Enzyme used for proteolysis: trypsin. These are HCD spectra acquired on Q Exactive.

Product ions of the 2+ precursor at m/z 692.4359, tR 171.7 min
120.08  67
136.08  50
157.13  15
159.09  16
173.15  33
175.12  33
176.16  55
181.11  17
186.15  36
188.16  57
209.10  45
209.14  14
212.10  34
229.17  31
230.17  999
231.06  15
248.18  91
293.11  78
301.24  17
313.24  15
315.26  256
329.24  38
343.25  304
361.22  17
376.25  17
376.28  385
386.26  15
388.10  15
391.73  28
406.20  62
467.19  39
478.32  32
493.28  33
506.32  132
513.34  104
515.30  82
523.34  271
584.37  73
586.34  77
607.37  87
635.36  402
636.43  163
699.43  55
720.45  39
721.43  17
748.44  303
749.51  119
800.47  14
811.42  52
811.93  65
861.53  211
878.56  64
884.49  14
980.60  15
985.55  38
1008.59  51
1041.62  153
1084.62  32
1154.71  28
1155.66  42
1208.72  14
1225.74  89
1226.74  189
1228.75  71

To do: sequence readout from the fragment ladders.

The precursor sits at m/z 692.4359 with charge 2+, so the neutral mass is 1382.857 Da.

y fragments, read from the C-terminus, starting with one water and one proton (19.018):
y1 376.28: +357.26 = K(+229.16)
y2 523.34: +147.06 = F
y3 636.43: +113.09 = L/I
y4 749.51: +113.08 = L/I
y5 878.56: +129.05 = E
y6 1041.62: +163.06 = Y
Beyond the last y ion, up to the whole peptide (MH+): 342.24 = L/I with the terminal +229.16

b series, N-terminal residue first, counted from a proton (1.007):
b1 343.25: +342.24 = L/I with the terminal +229.16
b2 506.32: +163.07 = Y
b3 635.36: +129.04 = E
b4 748.44: +113.08 = L/I
b5 861.53: +113.09 = L/I
b6 1008.59: +147.06 = F
End of the b ladder to MH+ - H2O: 357.26 = K(+229.16)

It matches (+229.16)-IYELLFK(+229.16), which is 1382.858 Da by calculation. The steps do not tell L from I, so the letters chosen there are not shown by the ladders.

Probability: 99%
Annotation:
  376.28 y1
  523.34 y2
  636.43 y3
  749.51 y4
  878.56 y5
  1041.62 y6
  343.25 b1
  506.32 b2
  635.36 b3
  748.44 b4
  861.53 b5
  1008.59 b6
  315.26 a1
  478.32 a2
  607.37 a3
  720.45 a4
  980.60 a6
  293.11 int(YE)
  406.20 int(YEL)
  120.08 Imm-F
  136.08 Imm-Y
  230.17 cleaved tag